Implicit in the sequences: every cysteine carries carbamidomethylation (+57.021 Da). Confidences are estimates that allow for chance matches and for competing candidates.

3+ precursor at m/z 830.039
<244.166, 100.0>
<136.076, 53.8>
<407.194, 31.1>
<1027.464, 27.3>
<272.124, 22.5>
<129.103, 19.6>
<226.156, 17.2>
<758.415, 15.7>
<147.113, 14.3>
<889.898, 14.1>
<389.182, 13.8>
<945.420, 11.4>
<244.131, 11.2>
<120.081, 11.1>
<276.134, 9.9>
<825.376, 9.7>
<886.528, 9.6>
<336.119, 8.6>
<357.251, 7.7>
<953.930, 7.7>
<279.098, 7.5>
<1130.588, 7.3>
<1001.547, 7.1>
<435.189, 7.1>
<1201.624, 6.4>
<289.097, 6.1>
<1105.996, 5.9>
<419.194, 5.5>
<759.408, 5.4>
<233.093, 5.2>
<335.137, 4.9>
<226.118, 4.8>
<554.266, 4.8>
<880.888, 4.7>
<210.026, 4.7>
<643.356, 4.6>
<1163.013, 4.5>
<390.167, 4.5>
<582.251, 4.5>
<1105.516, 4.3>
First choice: YN(+0.98)GVFQECCQAEDKGACLLPK
Confidence: 0.98
Other possibilities: none found
PTMs: deamidation on N2 | Theoretical neutral mass: 2487.0869 Da | Matched intensity: 90% | Measured neutral mass: 2487.095 Da | Order not shown by the fragments: C8-Q10, G15-L18
Labelled peaks:
<244.166, 100.0> (y2)
<136.076, 53.8> (imm(Y))
<407.194, 31.1> (a4)
<1027.464, 27.3> (y17++)
<272.124, 22.5> (N(+0.98)GV internal)
<129.103, 19.6> (y1-H2O)
<226.156, 17.2> (y2-H2O)
<758.415, 15.7> (y7)
<147.113, 14.3> (y1)
<889.898, 14.1> (y15++)
<389.182, 13.8> (?)
<945.420, 11.4> (y16-NH3++)
<244.131, 11.2> (DK internal)
<120.081, 11.1> (imm(F))
<276.134, 9.9> (FQ internal)
<825.376, 9.7> (y14++)
<886.528, 9.6> (y8)
<336.119, 8.6> (b3)
<357.251, 7.7> (y3)
<953.930, 7.7> (y16++)
<279.098, 7.5> (b2)
<1130.588, 7.3> (y10)
<1001.547, 7.1> (y9)
<435.189, 7.1> (b4)
<1201.624, 6.4> (y11)
<289.097, 6.1> (CQ internal)
<1105.996, 5.9> (?)
<419.194, 5.5> (N(+0.98)GVF internal)
<759.408, 5.4> (?)
<233.093, 5.2> (?)
<335.137, 4.9> (?)
<226.118, 4.8> (?)
<554.266, 4.8> (a5)
<880.888, 4.7> (y15-H2O++)
<210.026, 4.7> (?)
<643.356, 4.6> (?)
<1163.013, 4.5> (y20++)
<390.167, 4.5> (?)
<582.251, 4.5> (b5)
<1105.516, 4.3> (y19++)

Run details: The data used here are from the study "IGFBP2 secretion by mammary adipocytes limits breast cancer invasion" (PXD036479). Sample species: Homo sapiens. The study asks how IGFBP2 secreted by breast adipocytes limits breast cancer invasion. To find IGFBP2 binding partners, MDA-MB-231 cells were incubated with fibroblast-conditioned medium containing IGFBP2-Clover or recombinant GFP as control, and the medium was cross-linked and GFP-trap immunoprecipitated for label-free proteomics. The sample: material: conditioned medium; extract: GFP-trap immunoprecipitation after DTBP cross-linking. Peptides were generated by digestion with trypsin. The measurements used Q Exactive HF as the mass spectrometer and HCD for fragmentation.